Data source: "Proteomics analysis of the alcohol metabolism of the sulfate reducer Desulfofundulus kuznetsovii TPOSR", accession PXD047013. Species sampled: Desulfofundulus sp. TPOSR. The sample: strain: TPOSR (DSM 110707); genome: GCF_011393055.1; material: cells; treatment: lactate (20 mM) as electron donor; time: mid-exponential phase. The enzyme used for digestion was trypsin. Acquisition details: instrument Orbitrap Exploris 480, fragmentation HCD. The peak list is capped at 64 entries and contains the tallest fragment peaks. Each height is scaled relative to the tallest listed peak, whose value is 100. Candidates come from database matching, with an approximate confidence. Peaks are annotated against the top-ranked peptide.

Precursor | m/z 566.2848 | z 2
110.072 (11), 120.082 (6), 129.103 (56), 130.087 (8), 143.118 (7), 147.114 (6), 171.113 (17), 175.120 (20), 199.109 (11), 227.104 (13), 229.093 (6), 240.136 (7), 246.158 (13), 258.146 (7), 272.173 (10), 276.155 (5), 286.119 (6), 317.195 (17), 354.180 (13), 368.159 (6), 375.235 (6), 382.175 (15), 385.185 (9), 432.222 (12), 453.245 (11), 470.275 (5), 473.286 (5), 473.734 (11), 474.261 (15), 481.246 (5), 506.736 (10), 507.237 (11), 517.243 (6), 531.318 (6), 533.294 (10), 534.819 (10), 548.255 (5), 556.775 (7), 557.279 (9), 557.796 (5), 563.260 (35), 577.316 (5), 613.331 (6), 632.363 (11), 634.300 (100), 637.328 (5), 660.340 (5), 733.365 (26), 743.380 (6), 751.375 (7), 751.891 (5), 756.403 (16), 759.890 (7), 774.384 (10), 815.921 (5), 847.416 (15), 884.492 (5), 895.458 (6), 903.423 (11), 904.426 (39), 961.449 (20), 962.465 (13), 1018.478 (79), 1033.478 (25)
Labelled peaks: {"y1 +R": 175.120, "y2 +A": 246.158, "y3 +A": 317.195, "y4 +D": 432.222, "y5 +M": 563.260, "y6 +A": 634.300, "y7 +V": 733.365, "y8 +N": 847.416, "y9 +G": 904.426, "y10 +G": 961.449, "y11 +G": 1018.478, "b2 +LG": 171.113, "b5-NH3": 382.175, "b6-NH3": 481.246, "a2": 143.118, "precursor-H2O^2": 557.279, "internal GGN": 229.093, "internal GGGN": 286.119}
Sequence: LGGGNVAMDAAR
Estimated probability: 0.50
Could also be: IGGGNVAMDAAR - 0.50
Mass alone cannot separate the I and L versions.
Neutral mass: 1130.555 Da